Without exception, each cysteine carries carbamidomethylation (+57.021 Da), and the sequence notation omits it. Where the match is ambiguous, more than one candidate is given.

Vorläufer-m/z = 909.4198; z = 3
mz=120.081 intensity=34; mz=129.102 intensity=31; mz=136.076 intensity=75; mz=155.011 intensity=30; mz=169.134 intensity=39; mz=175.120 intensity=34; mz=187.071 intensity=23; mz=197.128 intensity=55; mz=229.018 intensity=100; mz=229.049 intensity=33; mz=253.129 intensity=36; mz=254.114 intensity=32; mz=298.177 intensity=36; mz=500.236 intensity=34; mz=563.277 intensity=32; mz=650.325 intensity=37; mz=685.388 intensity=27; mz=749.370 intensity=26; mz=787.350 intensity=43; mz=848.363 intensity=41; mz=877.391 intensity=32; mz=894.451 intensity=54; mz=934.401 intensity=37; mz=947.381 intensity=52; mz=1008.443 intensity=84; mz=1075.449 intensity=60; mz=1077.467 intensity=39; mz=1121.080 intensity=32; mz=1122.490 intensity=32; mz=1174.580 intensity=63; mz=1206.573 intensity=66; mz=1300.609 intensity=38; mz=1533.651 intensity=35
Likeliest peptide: VPSSLDIFTAYNETLQCSHECVR
Chance of being right: 90%
Runners-up: none
Matched intensity: 31%
Cleavages seen: 6 of 22
Protein match: Adherens junction-associated protein 1 (AJAP1, Q9UKB5)
Precursor neutral mass: 2725.238 Da
Stretches of unproven order: V1-P2, S3-F8, T9-A10, Y11-Q16, S18-V22
Annotated peaks: [(136.08, "immonium Y"), (197.13, "b2"), (947.38, "y7"), (787.35, "y6"), (848.36, "y13^2"), (169.13, "a2"), (934.40, "y15^2"), (175.12, "y1"), (120.08, "immonium F"), (500.24, "int. PSSLD")]

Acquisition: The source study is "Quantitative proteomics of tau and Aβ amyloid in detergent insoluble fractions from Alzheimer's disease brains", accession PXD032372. The sample was sourced from Homo sapiens. Sample details: material: frontal cortex; clinical group: Alzheimer's disease. Digestion of the proteins employed trypsin. The spectra come from Orbitrap Eclipse, and fragmentation was by HCD.